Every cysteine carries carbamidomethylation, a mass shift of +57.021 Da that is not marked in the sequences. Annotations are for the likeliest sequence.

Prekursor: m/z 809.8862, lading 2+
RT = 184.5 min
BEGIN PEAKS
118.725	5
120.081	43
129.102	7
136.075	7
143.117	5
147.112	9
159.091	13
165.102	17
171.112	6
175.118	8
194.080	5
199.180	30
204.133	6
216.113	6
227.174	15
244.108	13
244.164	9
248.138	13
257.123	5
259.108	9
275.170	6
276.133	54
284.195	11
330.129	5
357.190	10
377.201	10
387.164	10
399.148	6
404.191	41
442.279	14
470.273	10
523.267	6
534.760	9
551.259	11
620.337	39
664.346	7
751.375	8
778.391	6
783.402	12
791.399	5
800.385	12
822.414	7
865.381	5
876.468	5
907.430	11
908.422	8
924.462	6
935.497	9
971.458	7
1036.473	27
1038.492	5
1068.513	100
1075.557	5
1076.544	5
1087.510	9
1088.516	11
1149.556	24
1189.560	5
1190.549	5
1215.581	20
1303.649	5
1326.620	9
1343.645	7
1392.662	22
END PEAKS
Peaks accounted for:
- 120.081: Imm-F
- 129.102: y1-H2O
- 136.075: Imm-Y
- 147.112: y1
- 204.133: y2
- 248.138: a2
- 257.123: internal QQ
- 259.108: b2-NH3
- 275.170: y3
- 276.133: b2
- 387.164: b3-NH3
- 404.191: b3
- 523.267: a4
- 534.760: y10²⁺
- 551.259: b4
- 620.337: y6
- 783.402: y7
- 971.458: y9
- 1068.513: y10
- 1215.581: y11
- 1343.645: y12
Rank 1: FQQFPGMYPTFAGK
Assignment confidence: very high
Monoisotopic mass: 1617.7650 Da
Precursor mass error: -4.4 ppm
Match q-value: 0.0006
Precursor neutral mass: 1617.758 Da
Another precursor seems to contribute: LLGWLEENSTVTEK (2+, m/z 809.92): b2 227.174, b3 284.195, y3 377.201, b4 470.273, y6 664.346, y7 778.391, y8 907.430, y9 1036.473, y10 1149.556, y12 1392.662

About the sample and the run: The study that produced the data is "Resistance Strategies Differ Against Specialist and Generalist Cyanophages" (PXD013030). Sample conditions: organism: Synechococcus; treatment: cyanophage infection. Enzymatic digestion was performed using trypsin. The instrument in this experiment was Q Exactive; ions were fragmented by HCD.